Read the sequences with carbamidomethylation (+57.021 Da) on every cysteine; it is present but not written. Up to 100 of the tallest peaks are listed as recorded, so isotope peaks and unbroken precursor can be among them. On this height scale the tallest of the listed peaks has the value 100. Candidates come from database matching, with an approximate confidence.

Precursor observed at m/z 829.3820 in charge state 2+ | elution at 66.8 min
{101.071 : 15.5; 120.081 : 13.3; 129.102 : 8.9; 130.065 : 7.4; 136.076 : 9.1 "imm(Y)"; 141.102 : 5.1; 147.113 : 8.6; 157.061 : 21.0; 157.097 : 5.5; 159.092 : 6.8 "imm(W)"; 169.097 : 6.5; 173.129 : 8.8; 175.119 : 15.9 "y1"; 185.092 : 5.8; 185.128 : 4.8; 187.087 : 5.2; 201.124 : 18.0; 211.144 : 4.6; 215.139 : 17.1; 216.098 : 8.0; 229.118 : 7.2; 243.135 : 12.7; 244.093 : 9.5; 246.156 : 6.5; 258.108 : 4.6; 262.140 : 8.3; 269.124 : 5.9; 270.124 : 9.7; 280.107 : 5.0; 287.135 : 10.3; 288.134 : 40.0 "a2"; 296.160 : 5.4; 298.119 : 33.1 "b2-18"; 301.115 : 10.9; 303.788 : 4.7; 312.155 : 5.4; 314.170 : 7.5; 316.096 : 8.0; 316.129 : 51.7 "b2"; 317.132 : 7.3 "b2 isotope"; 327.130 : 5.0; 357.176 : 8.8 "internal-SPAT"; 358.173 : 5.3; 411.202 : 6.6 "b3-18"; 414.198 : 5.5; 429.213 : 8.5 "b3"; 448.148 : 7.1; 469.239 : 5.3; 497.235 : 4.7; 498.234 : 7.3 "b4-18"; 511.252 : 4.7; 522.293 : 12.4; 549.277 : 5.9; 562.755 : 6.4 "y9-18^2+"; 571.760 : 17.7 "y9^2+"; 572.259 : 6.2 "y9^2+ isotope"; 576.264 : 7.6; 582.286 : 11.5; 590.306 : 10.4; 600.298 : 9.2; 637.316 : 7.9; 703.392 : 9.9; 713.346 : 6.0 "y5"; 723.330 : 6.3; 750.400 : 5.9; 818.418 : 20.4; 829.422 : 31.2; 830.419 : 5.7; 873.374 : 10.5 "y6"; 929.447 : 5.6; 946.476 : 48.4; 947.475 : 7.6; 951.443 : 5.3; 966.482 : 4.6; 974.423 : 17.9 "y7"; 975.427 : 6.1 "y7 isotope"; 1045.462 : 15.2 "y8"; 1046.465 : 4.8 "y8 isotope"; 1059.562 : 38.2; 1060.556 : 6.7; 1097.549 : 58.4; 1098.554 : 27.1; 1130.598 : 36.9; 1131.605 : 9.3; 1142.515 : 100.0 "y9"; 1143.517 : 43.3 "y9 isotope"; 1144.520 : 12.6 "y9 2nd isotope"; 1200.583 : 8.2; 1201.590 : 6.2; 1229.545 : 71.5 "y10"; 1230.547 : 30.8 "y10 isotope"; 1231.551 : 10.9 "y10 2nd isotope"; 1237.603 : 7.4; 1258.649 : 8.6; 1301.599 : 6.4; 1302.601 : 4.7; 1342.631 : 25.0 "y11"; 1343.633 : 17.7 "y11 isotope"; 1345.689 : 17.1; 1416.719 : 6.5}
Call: EWISPATCMYMIR (99%)
PTMs: only the fixed ones; Elemental formula: C73H112N18O20S3; Theoretical neutral mass: 1656.7462 Da; Mass error: +1.9 ppm; Explained intensity: 43%; Cleavages seen: 8 of 12; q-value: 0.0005; Protein: Carboxypeptidase B-like (LOC116306475, A0A6P8IYZ4); Precursor neutral mass: 1656.749 Da

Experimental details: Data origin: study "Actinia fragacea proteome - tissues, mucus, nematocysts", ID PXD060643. The biological source of the sample is Actinia fragacea. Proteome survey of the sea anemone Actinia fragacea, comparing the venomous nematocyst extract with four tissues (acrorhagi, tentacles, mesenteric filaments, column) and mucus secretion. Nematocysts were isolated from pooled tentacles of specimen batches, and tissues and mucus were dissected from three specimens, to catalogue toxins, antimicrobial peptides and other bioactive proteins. Experimental condition: extract: SDT buffer protein extract, trypsin digest. Enzyme: trypsin. MS2 spectra: HCD, acquired on Q Exactive HF.